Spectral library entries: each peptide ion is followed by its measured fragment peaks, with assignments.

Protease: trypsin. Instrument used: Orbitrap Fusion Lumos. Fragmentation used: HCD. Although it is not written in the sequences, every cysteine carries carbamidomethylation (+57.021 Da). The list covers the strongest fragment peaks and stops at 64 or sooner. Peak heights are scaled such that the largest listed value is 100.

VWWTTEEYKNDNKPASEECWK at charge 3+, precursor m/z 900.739
127.087 / 40.7
129.103 / 16.4 (y1-H2O)
130.066 / 6.6
130.087 / 3.4 (y1-NH3)
132.081 / 9.7
136.076 / 3.5 (imm. Y)
147.113 / 6.4 (y1)
159.092 / 37.6 (imm. W)
173.450 / 3.4
187.087 / 22.8
243.146 / 3.5 (internal-KN)
258.161 / 51.0 (a2)
286.156 / 100.0 (b2)
288.136 / 5.3 (internal-WT)
333.193 / 5.2 (y2)
345.172 / 3.8 (internal-WW-CO)
373.168 / 6.8 (internal-WW)
427.215 / 4.1
458.299 / 8.6
472.236 / 13.0 (b3)
493.225 / 7.3 (y3)
503.721 / 12.7 (y8^2)
567.768 / 4.3 (y9^2)
573.283 / 4.9 (b4)
588.316 / 7.2
622.268 / 5.5 (y4)
624.789 / 9.4 (y10^2)
705.321 / 3.8
739.325 / 3.6 (y12^2)
763.375 / 3.9
773.899 / 23.2
774.400 / 24.1
800.019 / 7.6
803.373 / 6.3 (b6)
805.692 / 20.7 (y19^3)
838.343 / 7.4 (y6)
862.048 / 5.4
867.718 / 12.9 (y20^3)
884.905 / 9.1 (y14^2)
894.739 / 5.3 (precursor-H2O^3)
895.070 / 9.5 (precursor-NH3^3)
898.479 / 12.3
898.973 / 27.6
909.379 / 5.2 (y7)
949.425 / 9.2 (y15^2)
1006.432 / 83.3 (y8)
1013.947 / 11.9 (y16^2)
1055.962 / 4.5 (y17-NH3^2)
1064.470 / 27.3 (y17^2)
1085.528 / 3.8
1105.988 / 4.5 (y18-H2O^2)
1106.486 / 9.1 (y18-NH3^2)
1114.994 / 53.2 (y18^2)
1122.506 / 5.2
1134.522 / 3.6 (y9)
1135.502 / 4.0
1167.500 / 4.3
1199.028 / 9.4 (y19-H2O^2)
1199.527 / 18.9 (y19-NH3^2)
1208.034 / 85.5 (y19^2)
1223.557 / 7.5
1248.569 / 6.4 (y10)
1409.635 / 5.1
1452.645 / 5.1 (b11)
Confidence in the match: confident

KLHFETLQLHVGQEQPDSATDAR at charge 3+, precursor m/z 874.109
110.072 / 26.1 (imm. H)
129.103 / 28.0
136.076 / 18.6
147.113 / 7.9
173.455 / 9.8
175.119 / 34.2 (y1)
215.140 / 10.1 (internal-TL)
218.860 / 7.1
242.187 / 8.1 (b2)
246.157 / 100.0 (y2)
251.151 / 12.8 (internal-LH)
274.188 / 68.0
285.136 / 11.3 (internal-HF)
361.236 / 8.2 (b3-H2O)
362.136 / 6.3
379.247 / 28.5 (b3)
386.205 / 7.8
473.241 / 10.3
526.316 / 11.8 (b4)
576.281 / 8.6
602.284 / 12.0
610.353 / 12.3
620.302 / 22.3 (y6)
624.351 / 45.8 (b10^2)
655.359 / 8.1 (b5)
673.885 / 33.5 (b11^2)
687.320 / 7.1 (y13^2)
702.395 / 8.7 (b12^2)
702.896 / 9.1 (b12^2 M+1)
721.856 / 8.3
755.850 / 19.9 (y14^2)
766.424 / 16.1 (b13^2)
774.886 / 6.9
788.044 / 7.8
793.718 / 67.1 (y21^3)
812.391 / 7.1 (y15^2)
830.946 / 19.6 (b14^2)
831.429 / 15.5
831.747 / 14.7
832.383 / 71.9 (y8)
868.107 / 16.3 (precursor-H2O^3)
868.439 / 45.6 (precursor-NH3^3)
871.965 / 7.2
872.464 / 10.4
894.975 / 46.8 (b15^2)
932.451 / 7.2
933.459 / 10.9
950.534 / 6.6
960.441 / 15.7 (y9)
983.488 / 11.1 (y18^2)
997.546 / 8.8 (b8)
1001.015 / 10.3 (b17^2)
1003.485 / 8.1
1048.010 / 20.4 (y19^2)
1089.483 / 15.6 (y10)
1110.634 / 25.1 (b9)
1121.544 / 45.1 (y20^2)
1188.089 / 33.1 (b21^2)
1217.546 / 7.3 (y11)
1246.629 / 6.7
1247.683 / 7.1 (b10)
1274.565 / 47.3 (y12)
1373.633 / 19.7 (y13)
1382.627 / 31.4
Confidence in the match: confident